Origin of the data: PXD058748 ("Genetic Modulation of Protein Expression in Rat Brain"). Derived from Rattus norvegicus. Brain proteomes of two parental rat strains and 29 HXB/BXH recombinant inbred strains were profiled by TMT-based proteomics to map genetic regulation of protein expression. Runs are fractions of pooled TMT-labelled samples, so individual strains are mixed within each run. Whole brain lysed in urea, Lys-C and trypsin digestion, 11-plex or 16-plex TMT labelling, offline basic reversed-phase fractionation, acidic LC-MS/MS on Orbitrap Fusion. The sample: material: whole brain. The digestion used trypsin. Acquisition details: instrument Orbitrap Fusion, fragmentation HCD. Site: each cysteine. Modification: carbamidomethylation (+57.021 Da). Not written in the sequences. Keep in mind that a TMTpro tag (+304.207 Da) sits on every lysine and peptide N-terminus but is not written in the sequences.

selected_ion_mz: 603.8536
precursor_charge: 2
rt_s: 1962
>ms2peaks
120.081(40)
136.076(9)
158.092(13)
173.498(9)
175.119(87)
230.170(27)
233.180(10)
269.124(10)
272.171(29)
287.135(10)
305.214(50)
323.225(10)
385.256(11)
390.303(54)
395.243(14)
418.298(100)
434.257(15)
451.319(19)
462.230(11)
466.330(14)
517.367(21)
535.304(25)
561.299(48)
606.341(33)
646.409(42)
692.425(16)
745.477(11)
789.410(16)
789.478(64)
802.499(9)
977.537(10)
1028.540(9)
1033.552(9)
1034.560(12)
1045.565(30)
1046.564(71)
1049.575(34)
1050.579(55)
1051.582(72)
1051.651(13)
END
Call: LVEVGTER (confident, 99%)
Calculated monoisotopic mass: 1205.6940 Da; Bond coverage: 6 of 7; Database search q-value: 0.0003; Protein match: G-protein coupled receptor-associated sorting protein 1 (Gprasp1, Q920R4); Observed mass: 1205.693 Da; Order not shown by the fragments: T6-E7
Ion assignments:
  158.092 y1-NH3
  175.119 y1
  287.135 y2-NH3
  305.214 whole tag
  390.303 a1
  418.298 b1
  462.230 y4
  517.367 b2
  561.299 y5
  646.409 b3
  745.477 b4
  789.410 y7
  802.499 b5